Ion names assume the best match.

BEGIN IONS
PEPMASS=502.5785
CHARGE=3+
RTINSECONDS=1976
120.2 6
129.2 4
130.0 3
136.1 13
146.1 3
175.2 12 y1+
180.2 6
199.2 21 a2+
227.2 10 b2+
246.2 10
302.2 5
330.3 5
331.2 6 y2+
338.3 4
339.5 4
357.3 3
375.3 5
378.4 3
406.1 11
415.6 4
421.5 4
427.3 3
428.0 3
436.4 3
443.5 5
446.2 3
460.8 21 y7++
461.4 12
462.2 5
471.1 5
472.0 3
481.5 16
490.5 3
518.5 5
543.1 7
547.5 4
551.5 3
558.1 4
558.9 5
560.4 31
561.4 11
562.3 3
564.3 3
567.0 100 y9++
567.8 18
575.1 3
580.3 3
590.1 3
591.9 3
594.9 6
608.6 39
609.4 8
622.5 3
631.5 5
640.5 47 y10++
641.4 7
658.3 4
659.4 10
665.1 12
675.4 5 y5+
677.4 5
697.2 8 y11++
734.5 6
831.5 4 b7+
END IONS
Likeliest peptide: LLM[Oxidation]PDNMSQERR [0.99]
Modified residues: oxidation on M3
Formula: C60H104N20O21S2
Calculated mass: 1504.7126 Da
Intensity explained: 39%
Backbone bonds with an ion: 7 of 11
Observed mass: 1504.714 Da
Stretches of unproven order: P4-D5, N6-M7, S8-E10

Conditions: Digested with trypsin. The fragmentation method was HCD, and the measurements were made on Orbitrap Fusion. MS2 resolution: low (0.5 m/z tolerance).